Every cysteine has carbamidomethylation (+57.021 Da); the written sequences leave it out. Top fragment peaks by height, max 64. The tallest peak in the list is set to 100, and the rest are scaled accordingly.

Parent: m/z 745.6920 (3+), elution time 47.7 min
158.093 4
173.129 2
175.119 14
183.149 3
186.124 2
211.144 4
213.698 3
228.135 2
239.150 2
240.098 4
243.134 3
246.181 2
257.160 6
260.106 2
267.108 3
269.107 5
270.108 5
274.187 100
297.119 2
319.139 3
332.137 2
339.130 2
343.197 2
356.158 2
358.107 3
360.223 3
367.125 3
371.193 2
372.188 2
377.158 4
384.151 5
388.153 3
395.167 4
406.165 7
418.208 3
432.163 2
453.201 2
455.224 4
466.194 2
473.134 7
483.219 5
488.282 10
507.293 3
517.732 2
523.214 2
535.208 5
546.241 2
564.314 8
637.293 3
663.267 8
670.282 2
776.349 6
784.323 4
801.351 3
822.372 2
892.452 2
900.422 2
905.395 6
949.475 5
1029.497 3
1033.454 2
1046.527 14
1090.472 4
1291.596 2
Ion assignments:
m/z 246.181: y2
m/z 269.107: b2
m/z 270.108: int(PGD)
m/z 319.139: int(GFN)
m/z 332.137: b5 2+
m/z 343.197: y3-NH3
m/z 360.223: y3
m/z 371.193: int(EQL)
m/z 377.158: int(HEQ-H2O)
m/z 384.151: int(PGDN)
m/z 388.153: b3-H2O
m/z 395.167: int(HEQ)
m/z 406.165: b3
m/z 418.208: int(NVGF)
m/z 453.201: b7 2+
m/z 483.219: int(PGDNV)
m/z 507.293: y4
m/z 535.208: b4
m/z 564.314: y5
m/z 663.267: b5
m/z 776.349: b6
m/z 892.452: y8
m/z 905.395: b7
m/z 949.475: y9
m/z 1029.497: y10-NH3
m/z 1033.454: b8
m/z 1046.527: y10
m/z 1090.472: b9
Putative peptide: MHHEQLEQGVPGDNVGFNVK (prob. 0.99)
Molecular formula: C96H147N29O31S | Monoisotopic mass: 2234.0539 Da | Precursor error: +0.1 ppm | Matched intensity: 36% | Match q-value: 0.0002 | Neutral mass: 2234.054 Da | Peptide ends: one end was not made by the enzyme | Order not shown by the fragments: M1-H2, D13-V15, V19-K20

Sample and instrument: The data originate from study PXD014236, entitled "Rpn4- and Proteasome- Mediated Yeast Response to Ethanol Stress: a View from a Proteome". Sample: Saccharomyces cerevisiae. Conditions of this sample: medium: YPD. Enzymatic digestion was performed using trypsin. Run on Q Exactive HF.